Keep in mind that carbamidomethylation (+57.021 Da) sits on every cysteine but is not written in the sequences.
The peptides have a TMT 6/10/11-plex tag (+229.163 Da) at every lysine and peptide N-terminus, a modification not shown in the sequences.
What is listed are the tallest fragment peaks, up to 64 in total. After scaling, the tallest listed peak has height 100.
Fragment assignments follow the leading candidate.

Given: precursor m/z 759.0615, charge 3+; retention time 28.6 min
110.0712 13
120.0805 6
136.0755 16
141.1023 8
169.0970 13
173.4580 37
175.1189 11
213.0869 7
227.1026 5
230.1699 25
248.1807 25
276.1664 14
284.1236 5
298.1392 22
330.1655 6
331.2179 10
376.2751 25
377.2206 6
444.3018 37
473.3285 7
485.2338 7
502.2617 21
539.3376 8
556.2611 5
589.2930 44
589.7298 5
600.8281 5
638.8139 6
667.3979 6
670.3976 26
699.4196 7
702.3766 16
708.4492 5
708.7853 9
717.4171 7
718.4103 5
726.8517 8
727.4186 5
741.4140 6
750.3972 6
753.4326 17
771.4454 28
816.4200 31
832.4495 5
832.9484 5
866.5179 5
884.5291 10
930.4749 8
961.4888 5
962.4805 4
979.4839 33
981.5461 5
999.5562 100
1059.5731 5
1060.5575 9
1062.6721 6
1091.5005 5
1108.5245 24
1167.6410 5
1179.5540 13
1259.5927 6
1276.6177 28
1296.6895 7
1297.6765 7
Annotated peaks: y1+ = 175.1189, y2+ = 276.1664, y4+ = 502.2617, y5+ = 589.2930, y6+ = 702.3766, y7+ = 816.4200, y8+ = 979.4839, y9+ = 1108.5245, y10+ = 1179.5540, y11+ = 1276.6177, y11++ = 638.8139, b1+ = 331.2179, b2+ = 444.3018, b4+ = 670.3976, b5+ = 771.4454, b6+ = 884.5291, b7+ = 999.5562, b9+ = 1167.6410, b10+ = 1296.6895, y4-NH3+ = 485.2338, y9-NH3+ = 1091.5005, y11-NH3+ = 1259.5927, b5-H2O+ = 753.4326, b6-H2O+ = 866.5179, b7-H2O+ = 981.5461, int(PA-CO) = 141.1023, int(PA) = 169.0970, int(DP) = 213.0869, int(PE) = 227.1026, int(DPA) = 284.1236, int(PAE) = 298.1392, int(TLD) = 330.1655, int(PETLD) = 556.2611, immonium Y = 136.0755, intact tag = 230.1699
Suggested sequence: TLPETLDPAEYNISPETR
Chance of being right: 99%
Competing matches: none found
Elemental formula: C97[13C]4H160N23[15N]O35
Calculated monoisotopic mass: 2274.1582 Da
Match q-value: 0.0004
Protein: NADH dehydrogenase [ubiquinone] 1 beta subcomplex subunit 4 (NDUFB4, O95168)
Protein positions: 13-30
Taxon: Homo sapiens
Measured neutral mass: 2274.163 Da
Residues the ladder does not order: P3-E4, P15-E16

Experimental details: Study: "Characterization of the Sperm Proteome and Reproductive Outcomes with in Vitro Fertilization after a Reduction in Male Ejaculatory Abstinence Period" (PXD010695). Organism: Homo sapiens. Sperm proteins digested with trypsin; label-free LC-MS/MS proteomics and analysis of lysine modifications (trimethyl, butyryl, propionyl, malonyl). Sample details: material: sperm from semen; clinical group: normal. The sample was digested using trypsin. Instrument: Orbitrap Fusion; fragmentation: HCD.